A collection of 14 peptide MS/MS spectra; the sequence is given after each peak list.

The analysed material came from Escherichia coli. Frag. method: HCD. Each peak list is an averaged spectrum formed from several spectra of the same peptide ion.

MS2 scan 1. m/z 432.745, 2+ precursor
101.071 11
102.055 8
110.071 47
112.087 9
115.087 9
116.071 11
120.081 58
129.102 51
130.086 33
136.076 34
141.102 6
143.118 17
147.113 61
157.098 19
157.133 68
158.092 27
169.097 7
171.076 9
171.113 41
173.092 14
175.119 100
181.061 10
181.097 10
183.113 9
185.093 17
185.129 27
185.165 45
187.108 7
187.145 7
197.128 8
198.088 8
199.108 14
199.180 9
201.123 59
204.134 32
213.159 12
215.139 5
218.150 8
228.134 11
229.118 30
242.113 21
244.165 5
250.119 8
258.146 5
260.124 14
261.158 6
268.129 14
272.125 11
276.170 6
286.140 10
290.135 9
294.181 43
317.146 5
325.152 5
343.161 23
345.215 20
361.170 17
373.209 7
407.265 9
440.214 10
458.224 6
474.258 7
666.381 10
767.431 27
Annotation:
120.081: imm. F
129.102: y1-H2O
130.086: y1-NH3
147.113: y1
171.113: a2
181.097: b2-H2O
199.108: b2
242.113: internal STA-H2O
258.146: a3
260.124: internal STA
268.129: b3-H2O
272.125: internal TST-H2O
276.170: y2-H2O
286.140: b3
290.135: internal TST
294.181: y2
361.170: internal TSTA
373.209: internal STAI
407.265: y3
440.214: b5-H2O
458.224: b5
666.381: y6
767.431: y7
Best candidate: PTSTAIFK
P(correct): 99%
Alternatives: none
Calculated mass: 863.4753 Da
Organism: Escherichia coli
Order taken from the database: T4-A5

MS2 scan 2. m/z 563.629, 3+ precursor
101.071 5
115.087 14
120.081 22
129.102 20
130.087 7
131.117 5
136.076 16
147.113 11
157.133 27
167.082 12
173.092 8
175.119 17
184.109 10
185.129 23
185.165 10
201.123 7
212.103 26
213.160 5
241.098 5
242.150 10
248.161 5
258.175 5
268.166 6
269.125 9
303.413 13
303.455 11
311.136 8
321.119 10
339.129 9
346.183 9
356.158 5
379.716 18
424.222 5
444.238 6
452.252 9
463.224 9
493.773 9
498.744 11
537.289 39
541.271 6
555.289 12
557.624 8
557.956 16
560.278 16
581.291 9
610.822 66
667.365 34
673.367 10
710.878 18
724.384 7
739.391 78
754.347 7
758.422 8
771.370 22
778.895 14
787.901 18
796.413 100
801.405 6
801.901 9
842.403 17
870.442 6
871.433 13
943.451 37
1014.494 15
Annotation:
120.081: imm. F
175.119: y1
184.109: a2
201.123: internal SL
212.103: b2
258.175: y4(2+)
269.125: b3
339.129: b4-NH3
356.158: b4
379.716: y7(2+)
444.238: y8(2+)
463.224: internal FSVE
493.773: y9(2+)
537.289: y10(2+)
557.624: prec-H2O(3+)
557.956: prec-NH3(3+)
610.822: y11(2+)
667.365: y12(2+)
710.878: y13(2+)
739.391: y14(2+)
758.422: y7
787.901: y15-NH3(2+)
796.413: y15(2+)
870.442: y8-NH3
Best candidate: PNGSLFSVEGGEIRAR
P(correct): 99%
Alternatives: none
Calculated mass: 1687.8642 Da
Order taken from the database: G10-E12, I13-A15

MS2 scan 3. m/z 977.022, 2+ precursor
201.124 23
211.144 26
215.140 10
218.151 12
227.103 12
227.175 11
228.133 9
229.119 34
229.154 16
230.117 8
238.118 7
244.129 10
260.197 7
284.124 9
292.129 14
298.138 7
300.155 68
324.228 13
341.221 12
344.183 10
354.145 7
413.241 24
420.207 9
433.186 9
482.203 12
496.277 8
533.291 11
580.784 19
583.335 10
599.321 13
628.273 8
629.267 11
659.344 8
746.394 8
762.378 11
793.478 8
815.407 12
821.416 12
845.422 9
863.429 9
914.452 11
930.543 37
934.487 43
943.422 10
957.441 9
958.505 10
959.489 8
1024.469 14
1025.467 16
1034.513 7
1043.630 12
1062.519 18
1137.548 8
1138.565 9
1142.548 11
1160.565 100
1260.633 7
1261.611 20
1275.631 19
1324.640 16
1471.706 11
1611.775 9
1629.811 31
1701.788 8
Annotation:
201.124: y2-NH3
211.144: b2
218.151: y2
284.124: internal PEG
324.228: b3
420.207: y4
533.291: y5
580.784: y11(2+)
628.273: internal PEGMNV
746.394: y7
793.478: b8
815.407: y16(2+)
863.429: y17-NH3(2+)
1142.548: y11-H2O
1160.565: y11
1261.611: y12
1611.775: y16-H2O
1629.811: y16
Best candidate: PILPTGLTPEGMNVLSDAK
P(correct): 99%
Alternatives: none
Calculated mass: 1952.0289 Da
Organism: Escherichia coli
Order taken from the database: P1-I2, P4-L7, P9-M12, N13-V14, S16-D17, A18-K19

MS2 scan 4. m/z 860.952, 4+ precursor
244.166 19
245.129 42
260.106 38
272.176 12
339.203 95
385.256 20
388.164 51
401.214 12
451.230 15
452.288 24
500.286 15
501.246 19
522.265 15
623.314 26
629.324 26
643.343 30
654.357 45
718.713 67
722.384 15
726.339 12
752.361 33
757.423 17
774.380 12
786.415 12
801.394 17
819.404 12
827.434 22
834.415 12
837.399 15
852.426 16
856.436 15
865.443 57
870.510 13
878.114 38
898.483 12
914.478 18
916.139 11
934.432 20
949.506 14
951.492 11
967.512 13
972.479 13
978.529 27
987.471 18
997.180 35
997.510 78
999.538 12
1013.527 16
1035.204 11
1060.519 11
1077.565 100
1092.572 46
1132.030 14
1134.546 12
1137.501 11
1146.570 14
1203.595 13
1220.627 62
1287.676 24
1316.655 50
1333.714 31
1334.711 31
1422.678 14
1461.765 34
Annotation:
339.203: b3
401.214: y3
452.288: b4
500.286: y4
629.324: y5
718.713: y18(3+)
757.423: y6
801.394: y14(2+)
856.436: prec-H2O(4+)
870.510: y7
878.114: y22(3+)
997.180: y25(3+)
997.510: y25(3+)+i
999.538: y8
1077.565: y18(2+)
1287.676: b11
1316.655: y22(2+)
1333.714: b23-H2O(2+)
Best candidate: PIQLPFIPHEDPRIWDSTDALELKEVPER
P(correct): 90%
Alternatives: none
Calculated mass: 3439.7776 Da
Organism: Escherichia coli
Order taken from the database: P1-Q3, P5-I7, P8-D11, P12-W15, D16-L21, P27-R29

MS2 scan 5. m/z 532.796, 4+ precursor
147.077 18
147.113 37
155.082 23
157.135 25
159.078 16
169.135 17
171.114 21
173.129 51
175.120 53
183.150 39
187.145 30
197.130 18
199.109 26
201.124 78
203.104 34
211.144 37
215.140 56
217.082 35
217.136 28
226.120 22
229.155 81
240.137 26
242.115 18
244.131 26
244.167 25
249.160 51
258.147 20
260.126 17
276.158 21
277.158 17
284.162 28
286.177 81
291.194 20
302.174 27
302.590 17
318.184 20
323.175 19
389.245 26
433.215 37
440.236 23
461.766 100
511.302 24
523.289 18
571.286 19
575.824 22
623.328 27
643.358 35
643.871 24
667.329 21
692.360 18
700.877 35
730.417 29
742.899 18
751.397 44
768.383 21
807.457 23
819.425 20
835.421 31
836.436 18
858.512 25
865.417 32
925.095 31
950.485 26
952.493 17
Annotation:
147.113: y1
240.137: b2-NH3
258.147: y2-H2O
276.158: y2
389.245: y3
511.302: b5-NH3
643.358: y11(2+)
643.871: y11(2+)+i
692.360: y12-NH3(2+)
700.877: y12(2+)
730.417: y6
742.899: y13-NH3(2+)
751.397: y13(2+)
858.512: y7
Best candidate: QKLASVTDAENIKNQVLEK
P(correct): 90%
Alternatives: none
Calculated mass: 2127.1535 Da
Organism: Escherichia coli
Order taken from the database: Q1-V6, A9-I12, N14-V16

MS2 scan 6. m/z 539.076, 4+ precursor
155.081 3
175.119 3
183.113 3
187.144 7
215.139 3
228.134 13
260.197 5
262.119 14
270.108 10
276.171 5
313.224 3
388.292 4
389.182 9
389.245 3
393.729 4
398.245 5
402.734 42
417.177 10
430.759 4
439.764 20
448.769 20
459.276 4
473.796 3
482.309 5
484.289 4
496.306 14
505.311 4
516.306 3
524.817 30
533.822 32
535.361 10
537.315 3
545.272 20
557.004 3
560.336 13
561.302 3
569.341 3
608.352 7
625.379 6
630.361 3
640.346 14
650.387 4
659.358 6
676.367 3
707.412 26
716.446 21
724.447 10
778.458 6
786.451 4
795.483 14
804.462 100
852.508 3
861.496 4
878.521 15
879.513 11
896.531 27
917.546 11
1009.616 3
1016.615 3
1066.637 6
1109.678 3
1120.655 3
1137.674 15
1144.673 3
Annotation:
155.081: internal PG
187.144: internal TI-CO
215.139: internal TI
228.134: internal GAV
260.197: y2
270.108: internal PGD
276.171: internal FK
388.292: y3
389.245: b8-H2O(2+)
393.729: y7-H2O(2+)
398.245: b8(2+)
402.734: y7(2+)
417.177: internal PGDF
439.764: b9-H2O(2+)
448.769: b9(2+)
459.276: y8(2+)
496.306: b10-H2O(2+)
505.311: b10(2+)
524.817: b11-H2O(2+)
533.822: b11(2+)
535.361: y4
537.315: b5-NH3
545.272: internal PGDFK
560.336: b12-H2O(2+)
569.341: b12(2+)
608.352: b6-NH3
625.379: b6
650.387: y5
707.412: y6
724.447: b7
778.458: b8-NH3
786.451: y7-H2O
795.483: b8
804.462: y7
878.521: b9-H2O
879.513: b9-NH3
896.531: b9
917.546: y8
1009.616: b10
1016.615: y9
1066.637: b11
1109.678: a12
1120.655: b12-NH3
1137.674: b12
1144.673: y11
Best candidate: QGLRVAVATIGAVLPGDFKIK
P(correct): 99%
Alternatives: none
Calculated mass: 2152.2732 Da
Organism: Escherichia coli
Order taken from the database: Q1-A6, I20-K21

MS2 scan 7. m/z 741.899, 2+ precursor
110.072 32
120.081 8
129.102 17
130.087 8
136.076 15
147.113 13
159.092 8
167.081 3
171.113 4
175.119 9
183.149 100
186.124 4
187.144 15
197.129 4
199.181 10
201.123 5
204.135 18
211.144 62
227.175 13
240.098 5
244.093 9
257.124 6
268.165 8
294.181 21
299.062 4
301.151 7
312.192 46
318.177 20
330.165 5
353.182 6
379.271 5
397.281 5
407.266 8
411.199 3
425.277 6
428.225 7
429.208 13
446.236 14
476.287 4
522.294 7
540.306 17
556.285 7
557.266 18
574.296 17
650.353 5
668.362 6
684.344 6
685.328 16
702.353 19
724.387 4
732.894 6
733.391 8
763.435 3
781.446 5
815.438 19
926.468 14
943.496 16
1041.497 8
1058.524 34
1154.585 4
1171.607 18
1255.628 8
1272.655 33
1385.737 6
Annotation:
129.102: y1-H2O
130.087: y1-NH3
147.113: y1
183.149: a2
186.124: y2-H2O
204.135: y2
211.144: b2
244.093: internal DQ
257.124: internal QQ
294.181: b3-H2O
301.151: y3-NH3
312.192: b3
318.177: y3
330.165: internal TLD
397.281: a4
407.266: b4-H2O
425.277: b4
428.225: y4-H2O
429.208: y4-NH3
446.236: y4
522.294: b5-H2O
540.306: b5
557.266: y5-NH3
574.296: y5
650.353: b6-H2O
668.362: b6
685.328: y6-NH3
702.353: y6
732.894: prec-H2O(2+)
733.391: prec-NH3(2+)
763.435: b7-H2O
781.446: b7
815.438: y7
926.468: y8-NH3
943.496: y8
1041.497: y9-NH3
1058.524: y9
1154.585: y10-NH3
1171.607: y10
1255.628: y11-NH3
1272.655: y11
1385.737: y12
Best candidate: PLTLDQLQQQNGK
P(correct): 99%
Alternatives: none
Calculated mass: 1481.7838 Da
Organism: Escherichia coli
Order taken from the database: none

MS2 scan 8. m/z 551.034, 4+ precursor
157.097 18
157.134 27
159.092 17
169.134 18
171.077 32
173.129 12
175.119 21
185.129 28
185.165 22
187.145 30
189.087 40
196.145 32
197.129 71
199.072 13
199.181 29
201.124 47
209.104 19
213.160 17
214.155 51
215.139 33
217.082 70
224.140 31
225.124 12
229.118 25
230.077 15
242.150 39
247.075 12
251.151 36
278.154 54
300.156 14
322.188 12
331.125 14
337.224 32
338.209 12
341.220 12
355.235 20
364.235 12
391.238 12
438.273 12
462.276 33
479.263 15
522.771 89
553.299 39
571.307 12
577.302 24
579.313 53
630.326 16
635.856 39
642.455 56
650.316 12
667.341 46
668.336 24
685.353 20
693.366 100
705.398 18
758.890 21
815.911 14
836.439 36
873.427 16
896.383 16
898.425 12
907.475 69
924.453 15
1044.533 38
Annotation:
157.134: internal AL-CO
185.129: internal AL
187.145: internal LT-CO
189.087: internal TD-CO
197.129: internal LT-H2O
199.072: internal TD-H2O
201.124: internal DI-CO
209.104: internal HA
214.155: a2
215.139: internal LT
217.082: internal TD
224.140: b2-H2O
225.124: b2-NH3
229.118: internal DI
230.077: internal DN
242.150: b2
247.075: internal MD
251.151: internal LH
278.154: y2
300.156: internal DAL
322.188: internal LHA
331.125: internal TDN
337.224: b3-H2O
338.209: b3-NH3
355.235: b3
364.235: internal ILH
391.238: y3
438.273: b4-H2O
462.276: y4
479.263: internal DILH
522.771: y9(2+)
553.299: b5-H2O
571.307: b5
577.302: y5
579.313: y10(2+)
635.856: y11(2+)
667.341: b6-H2O
668.336: b6-H2O+i
685.353: b6
693.366: y12(2+)
705.398: y6
758.890: y13(2+)
815.911: y14(2+)
836.439: y7
873.427: y15(2+)
907.475: y8
Best candidate: QLLTDNMDILHAMKDALMK
P(correct): 99%
Alternatives: none
Calculated mass: 2200.1054 Da
Organism: Escherichia coli
Order taken from the database: Q1-L2, M18-K19

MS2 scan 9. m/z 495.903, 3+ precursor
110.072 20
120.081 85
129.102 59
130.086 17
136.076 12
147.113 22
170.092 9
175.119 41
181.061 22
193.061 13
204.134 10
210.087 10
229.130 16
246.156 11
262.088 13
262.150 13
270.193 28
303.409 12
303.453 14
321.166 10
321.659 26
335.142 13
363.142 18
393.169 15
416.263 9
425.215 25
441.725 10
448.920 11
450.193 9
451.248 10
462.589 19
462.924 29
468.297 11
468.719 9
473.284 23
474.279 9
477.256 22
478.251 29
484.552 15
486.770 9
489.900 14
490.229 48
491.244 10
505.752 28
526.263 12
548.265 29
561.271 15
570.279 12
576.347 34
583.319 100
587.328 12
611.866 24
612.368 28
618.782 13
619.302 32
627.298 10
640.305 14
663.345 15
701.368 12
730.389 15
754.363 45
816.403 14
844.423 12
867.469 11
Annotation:
110.072: imm. H
175.119: y1
229.130: y2-NH3
246.156: y2
335.142: a4
363.142: b4
393.169: b8(2+)
416.263: y4
450.193: b9(2+)
468.719: y9-NH3(2+)
473.284: y5
474.279: y5+i
489.900: prec-H2O(3+)
490.229: prec-NH3(3+)
587.328: y6
701.368: y7
816.403: y8
Best candidate: Q[Gln->pyro-Glu]GGHLGHDNNGGIAR
P(correct): 99%
Alternatives: none
Calculated mass: 1484.6869 Da
Organism: Escherichia coli
Order taken from the database: Q1-H4, L5-H7, G12-I13

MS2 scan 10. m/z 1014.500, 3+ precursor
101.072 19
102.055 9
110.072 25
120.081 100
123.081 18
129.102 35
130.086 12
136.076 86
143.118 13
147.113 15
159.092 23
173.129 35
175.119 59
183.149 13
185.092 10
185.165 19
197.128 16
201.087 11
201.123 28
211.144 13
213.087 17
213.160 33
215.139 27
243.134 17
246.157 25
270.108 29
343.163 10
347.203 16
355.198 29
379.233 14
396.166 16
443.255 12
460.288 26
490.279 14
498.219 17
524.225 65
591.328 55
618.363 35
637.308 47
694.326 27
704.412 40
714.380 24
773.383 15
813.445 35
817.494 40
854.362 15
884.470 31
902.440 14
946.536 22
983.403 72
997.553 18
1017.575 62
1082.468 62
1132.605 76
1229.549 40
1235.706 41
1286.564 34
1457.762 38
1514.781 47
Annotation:
101.072: imm. Q
102.055: imm. E
110.072: imm. H
120.081: imm. F
175.119: y1
185.092: internal PD-CO
197.128: internal LT-H2O
201.087: internal AE
213.087: internal PD
215.139: internal LT
243.134: internal EL
246.157: y2
270.108: internal GPD
347.203: y3
396.166: b3
443.255: y4-NH3
460.288: y4
524.225: b4
591.328: y5
637.308: b5
694.326: b6
704.412: y6
817.494: y7
854.362: b7
946.536: y8
983.403: b8
1017.575: y9
1082.468: b9
1132.605: y10
1229.549: b10
1286.564: b11
1457.762: y13
1514.781: y14
Best candidate: Q[Gln->pyro-Glu]FHQLGC[Carbamidomethyl]EVFGLQGPDIDAELIMLTAR
P(correct): 99%
Alternatives: none
Calculated mass: 3040.4787 Da
Organism: Escherichia coli
Order taken from the database: Q1-H3, L12-Q13, P15-I17

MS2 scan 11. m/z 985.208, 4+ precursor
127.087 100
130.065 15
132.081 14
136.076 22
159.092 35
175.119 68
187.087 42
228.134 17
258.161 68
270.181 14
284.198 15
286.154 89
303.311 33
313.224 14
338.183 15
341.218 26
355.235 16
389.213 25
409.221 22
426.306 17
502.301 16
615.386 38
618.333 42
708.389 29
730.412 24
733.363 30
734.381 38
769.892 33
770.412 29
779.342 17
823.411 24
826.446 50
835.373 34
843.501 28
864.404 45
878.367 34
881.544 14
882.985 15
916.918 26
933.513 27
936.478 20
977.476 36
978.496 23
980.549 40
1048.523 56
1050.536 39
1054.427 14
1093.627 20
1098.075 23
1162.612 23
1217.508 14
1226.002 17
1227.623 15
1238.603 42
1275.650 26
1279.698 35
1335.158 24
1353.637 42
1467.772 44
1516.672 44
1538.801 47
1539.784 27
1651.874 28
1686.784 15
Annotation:
136.076: imm. Y
159.092: imm. W
175.119: y1
270.181: internal GLV
618.333: y5
733.363: y6
835.373: b14(2+)
864.404: y7
878.367: b7
916.918: b15(2+)
977.476: y8
978.496: y8+i
1048.523: y9
1054.427: b17(2+)
1217.508: b21-NH3(2+)
1226.002: b21(2+)
1275.650: y11
Best candidate: QDRDTFDPTHDLDLYC[Carbamidomethyl]DQASGLVNIAIMDGTVWR
P(correct): 90%
Alternatives: none
Calculated mass: 3936.8047 Da
Order taken from the database: Q1-D7, P8-L14, C16-D17, Q18-G21, L22-V23, N24-I25, G30-W33

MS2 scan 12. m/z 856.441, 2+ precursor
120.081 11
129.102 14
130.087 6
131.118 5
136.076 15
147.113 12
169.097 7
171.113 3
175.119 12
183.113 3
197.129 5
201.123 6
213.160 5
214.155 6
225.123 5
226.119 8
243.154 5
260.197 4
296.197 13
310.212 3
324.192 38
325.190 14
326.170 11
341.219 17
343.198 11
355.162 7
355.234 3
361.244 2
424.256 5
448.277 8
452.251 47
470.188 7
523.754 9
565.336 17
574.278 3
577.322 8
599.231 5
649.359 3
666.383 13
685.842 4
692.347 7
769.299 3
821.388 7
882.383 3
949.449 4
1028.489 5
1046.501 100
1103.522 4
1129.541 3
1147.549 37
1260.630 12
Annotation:
129.102: y1-H2O
130.087: y1-NH3
147.113: y1
183.113: a2
213.160: internal VI
226.119: internal PQ
260.197: y2
296.197: a3
324.192: b3
325.190: internal QLT-H2O
341.219: internal VIQ
343.198: internal QLT
355.162: internal PQE
355.234: internal IQL
361.244: y3
424.256: a4
448.277: y4
452.251: b4
470.188: internal PQED
523.754: y9(2+)
565.336: b5
574.278: y10(2+)
577.322: y5
599.231: internal PQEDE
649.359: b6-NH3
666.383: b6
685.842: y12-H2O(2+)
692.347: y6
821.388: y7
949.449: y8
1028.489: y9-H2O
1046.501: y9
1129.541: y10-H2O
1147.549: y10
1260.630: y11
Best candidate: Q[Gln->pyro-Glu]VIQLTPQEDESTLK
P(correct): 99%
Alternatives: none
Calculated mass: 1710.8676 Da
Organism: Escherichia coli
Order taken from the database: Q1-I3

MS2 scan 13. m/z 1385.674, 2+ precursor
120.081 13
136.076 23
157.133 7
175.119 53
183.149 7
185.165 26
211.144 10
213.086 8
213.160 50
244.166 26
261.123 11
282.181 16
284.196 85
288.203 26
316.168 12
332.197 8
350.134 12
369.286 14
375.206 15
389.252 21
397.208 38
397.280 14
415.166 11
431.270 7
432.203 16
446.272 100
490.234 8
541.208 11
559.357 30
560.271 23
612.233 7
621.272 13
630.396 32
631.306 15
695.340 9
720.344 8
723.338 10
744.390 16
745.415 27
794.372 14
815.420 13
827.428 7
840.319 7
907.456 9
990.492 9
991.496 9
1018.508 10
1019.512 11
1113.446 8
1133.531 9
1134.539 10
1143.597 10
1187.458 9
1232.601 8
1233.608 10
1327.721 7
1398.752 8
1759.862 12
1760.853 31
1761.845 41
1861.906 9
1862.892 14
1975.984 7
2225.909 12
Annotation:
120.081: imm. F
175.119: y1
432.203: y3
744.390: y6
815.420: y7
1143.597: y11
1327.721: y13
1398.752: y14
Best candidate: QFHEANNMTDALAALSAAVAAQLPC[Carbamidomethyl]R
P(correct): 90%
Alternatives: none
Calculated mass: 2769.3327 Da
Organism: Escherichia coli
Order taken from the database: Q1-L12, A14-L15, S16-V19, A21-L23, P24-C25

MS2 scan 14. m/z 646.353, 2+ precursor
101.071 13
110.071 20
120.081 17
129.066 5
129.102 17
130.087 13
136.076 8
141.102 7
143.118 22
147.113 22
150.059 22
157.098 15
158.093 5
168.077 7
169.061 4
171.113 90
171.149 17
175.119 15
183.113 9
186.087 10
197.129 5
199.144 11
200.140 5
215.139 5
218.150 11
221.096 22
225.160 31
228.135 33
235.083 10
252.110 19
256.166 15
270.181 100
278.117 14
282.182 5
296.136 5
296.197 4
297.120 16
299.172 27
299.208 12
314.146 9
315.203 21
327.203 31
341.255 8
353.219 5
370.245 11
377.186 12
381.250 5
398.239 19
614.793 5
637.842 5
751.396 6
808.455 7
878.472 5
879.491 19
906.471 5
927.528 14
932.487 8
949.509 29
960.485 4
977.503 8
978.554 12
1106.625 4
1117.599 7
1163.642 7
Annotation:
101.071: a1
158.093: a2
168.077: b2-H2O
169.061: b2-NH3
186.087: b2
296.136: b3-H2O
297.120: b3-NH3
314.146: b3
637.842: prec-NH3(2+)
808.455: y8
879.491: y9
978.554: y10
1106.625: y11
1163.642: y12
Best candidate: QGQVATVLSAPAK and a sodium ion in place of a proton (+21.982 Da), position not fixed by the fragments
P(correct): 90%
Alternatives: none
Organism: Escherichia coli